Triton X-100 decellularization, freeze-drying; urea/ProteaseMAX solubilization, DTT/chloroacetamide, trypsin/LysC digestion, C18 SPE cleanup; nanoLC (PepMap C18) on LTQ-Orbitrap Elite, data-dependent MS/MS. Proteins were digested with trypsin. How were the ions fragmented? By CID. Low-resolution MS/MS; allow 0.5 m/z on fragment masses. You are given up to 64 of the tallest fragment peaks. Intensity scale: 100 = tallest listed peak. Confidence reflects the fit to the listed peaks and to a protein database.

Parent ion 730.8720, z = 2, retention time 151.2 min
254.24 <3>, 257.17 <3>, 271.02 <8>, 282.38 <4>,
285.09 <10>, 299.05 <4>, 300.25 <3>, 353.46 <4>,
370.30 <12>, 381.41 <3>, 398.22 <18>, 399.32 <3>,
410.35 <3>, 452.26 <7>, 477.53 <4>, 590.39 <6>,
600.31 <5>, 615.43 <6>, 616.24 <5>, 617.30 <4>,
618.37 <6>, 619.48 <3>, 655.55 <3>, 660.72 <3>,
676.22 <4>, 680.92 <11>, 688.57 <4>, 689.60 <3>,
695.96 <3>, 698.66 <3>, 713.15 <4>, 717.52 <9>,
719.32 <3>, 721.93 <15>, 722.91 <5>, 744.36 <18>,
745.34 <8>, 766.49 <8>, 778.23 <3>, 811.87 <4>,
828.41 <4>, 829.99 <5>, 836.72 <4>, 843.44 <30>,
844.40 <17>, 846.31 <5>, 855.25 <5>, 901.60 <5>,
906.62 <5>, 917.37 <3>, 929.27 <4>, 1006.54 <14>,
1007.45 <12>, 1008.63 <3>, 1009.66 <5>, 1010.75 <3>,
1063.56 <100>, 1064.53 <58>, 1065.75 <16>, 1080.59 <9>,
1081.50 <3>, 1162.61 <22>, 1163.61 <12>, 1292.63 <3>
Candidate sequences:
#1 LGGAVGYVEYAYAK | 99%
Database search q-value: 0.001
Residues the ladder does not order: L1-A4, Y12-K14
Fragment ions: 452.26: y4, 615.43: y5 +Y, 744.36: y6 +E, 843.44: y7 +V, 1006.54: y8 +Y, 1063.56: y9 +G, 1162.61: y10 +V, 398.22: b5, 618.37: b7 +GY, 717.52: b8 +V, 1009.66: b10 +EY, 1080.59: b11 +A, 600.31: b7-H2O, 828.41: b9-H2O, 370.30: a5, 590.39: a7, 721.93: p-H2O(2+), 399.32: b5 iso1, 745.34: y6 iso1, 844.40: y7 iso1, 1010.75: b10 iso1, 1064.53: y9 iso1, 1081.50: b11 iso1, 1163.61: y10 iso1